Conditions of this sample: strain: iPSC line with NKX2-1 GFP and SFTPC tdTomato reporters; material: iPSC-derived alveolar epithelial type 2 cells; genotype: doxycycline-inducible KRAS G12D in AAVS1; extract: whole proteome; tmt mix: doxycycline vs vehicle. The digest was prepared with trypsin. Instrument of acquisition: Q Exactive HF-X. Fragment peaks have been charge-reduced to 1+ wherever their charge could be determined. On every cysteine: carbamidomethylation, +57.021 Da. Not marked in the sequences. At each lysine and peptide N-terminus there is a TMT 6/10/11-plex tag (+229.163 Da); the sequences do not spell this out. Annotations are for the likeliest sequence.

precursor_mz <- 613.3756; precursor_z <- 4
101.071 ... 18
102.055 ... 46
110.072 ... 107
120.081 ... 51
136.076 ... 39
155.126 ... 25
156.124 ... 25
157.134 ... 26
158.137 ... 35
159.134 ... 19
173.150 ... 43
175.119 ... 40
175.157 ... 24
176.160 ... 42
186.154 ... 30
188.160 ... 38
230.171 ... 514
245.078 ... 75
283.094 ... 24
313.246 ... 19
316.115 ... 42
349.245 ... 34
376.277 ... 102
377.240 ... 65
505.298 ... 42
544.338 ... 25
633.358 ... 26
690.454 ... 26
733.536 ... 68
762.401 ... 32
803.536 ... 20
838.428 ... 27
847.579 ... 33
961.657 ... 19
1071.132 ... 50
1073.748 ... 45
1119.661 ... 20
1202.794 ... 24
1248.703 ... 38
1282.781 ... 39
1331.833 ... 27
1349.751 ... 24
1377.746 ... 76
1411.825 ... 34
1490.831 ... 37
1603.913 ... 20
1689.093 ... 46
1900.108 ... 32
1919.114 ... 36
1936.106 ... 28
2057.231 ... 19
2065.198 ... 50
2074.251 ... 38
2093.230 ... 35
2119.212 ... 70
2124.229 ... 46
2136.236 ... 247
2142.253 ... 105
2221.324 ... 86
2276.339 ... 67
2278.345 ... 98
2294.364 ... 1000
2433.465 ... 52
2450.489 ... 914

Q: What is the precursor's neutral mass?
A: The neutral mass is 2449.473 Da, from (m/z − 1.00728) × 4.

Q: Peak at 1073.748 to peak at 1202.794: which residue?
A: It works out to 129.046, which fits glutamate (E) (residue mass 129.043).

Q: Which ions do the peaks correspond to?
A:
376.277  y1 +K
733.536  y2 +K
847.579  y3 +N
1073.748  y5 +LI
1202.794  y6 +E
1331.833  y7 +E
1689.093  y8 +K
2074.251  y11 +QQE
377.240  b1 +F
505.298  b2 +Q
633.358  b3 +Q
762.401  b4 +E
1119.661  b5 +K
1248.703  b6 +E
1377.746  b7 +E
1490.831  b8 +L
1603.913  b9 +I
349.245  a1
1349.751  a7
2450.489  parent
101.071  Q immonium
102.055  E immonium
120.081  F immonium
230.171  intact tag

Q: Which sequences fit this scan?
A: FQQEKEELINKK (0.99)